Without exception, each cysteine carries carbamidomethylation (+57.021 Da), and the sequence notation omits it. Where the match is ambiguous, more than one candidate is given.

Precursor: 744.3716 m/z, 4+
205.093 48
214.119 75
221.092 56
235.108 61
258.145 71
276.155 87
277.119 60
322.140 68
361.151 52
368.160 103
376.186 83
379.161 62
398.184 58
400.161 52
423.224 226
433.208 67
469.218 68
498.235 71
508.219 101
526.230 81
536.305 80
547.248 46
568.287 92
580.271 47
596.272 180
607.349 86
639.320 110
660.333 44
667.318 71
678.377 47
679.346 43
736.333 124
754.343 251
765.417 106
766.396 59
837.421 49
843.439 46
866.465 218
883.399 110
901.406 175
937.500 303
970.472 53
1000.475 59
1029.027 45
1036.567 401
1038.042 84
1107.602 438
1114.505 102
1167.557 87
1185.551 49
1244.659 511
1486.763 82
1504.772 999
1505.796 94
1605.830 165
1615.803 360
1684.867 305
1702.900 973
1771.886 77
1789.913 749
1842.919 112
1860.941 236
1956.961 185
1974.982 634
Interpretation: SAYGFLDFVNASPTPYHAVATSAALFEK
Est. probability: 0.99
Modified residues: none; Calculated mass: 2973.4549 Da; Explained intensity: 89%; Bond coverage: 23 of 27; Species: Sordaria macrospora; Order not shown by the fragments: S1-Y3, P15-Y16, E27-K28
Peak annotations: int. VN (214.119); int. YG (221.092); int. AY (235.108); y2-18 (258.145); y2 (276.155); int. FE (277.119); b3 (322.140); b4-18 (361.151); int. YGF (368.160); int. FLD (376.186); b4 (379.161); int. PYH (398.184); y3 (423.224); int. GFLD (433.208); int. PYHA (469.218); a5 (498.235); b5-18 (508.219); b5 (526.230); y4 (536.305); int. PYHAV (568.287); y5 (607.349); b6 (639.320); int. PTPYHA (667.318); y6 (678.377); b7-18 (736.333); b7 (754.343); y7 (765.417); y16-17(2+) (843.439); y8 (866.465); b8-18 (883.399); b8 (901.406); y9 (937.500); b9 (1000.475); y20-17(2+) (1029.027); y10 (1036.567); y11 (1107.602); b10 (1114.505); b11-18 (1167.557); b11 (1185.551); y12 (1244.659); y14-18 (1486.763); y14 (1504.772); y15 (1605.830); y16-18 (1684.867); y16 (1702.900); y17-18 (1771.886); y17 (1789.913); y18-18 (1842.919); y18 (1860.941); y19-18 (1956.961); y19 (1974.982)

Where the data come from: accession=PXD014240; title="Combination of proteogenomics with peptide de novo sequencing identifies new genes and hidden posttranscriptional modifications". This sample is of Sordaria macrospora origin. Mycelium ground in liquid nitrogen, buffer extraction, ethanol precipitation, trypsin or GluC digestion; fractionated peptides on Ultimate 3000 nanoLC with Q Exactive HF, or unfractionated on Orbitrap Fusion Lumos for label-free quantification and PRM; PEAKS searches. Recorded for this sample: strain: R19027 (wild type); genotype: wild type; genome: PRJNA391581; material: mycelium; time: 7 days; medium: BMM liquid medium; method: trypsin digestion, pH 8. Digestion enzyme: trypsin.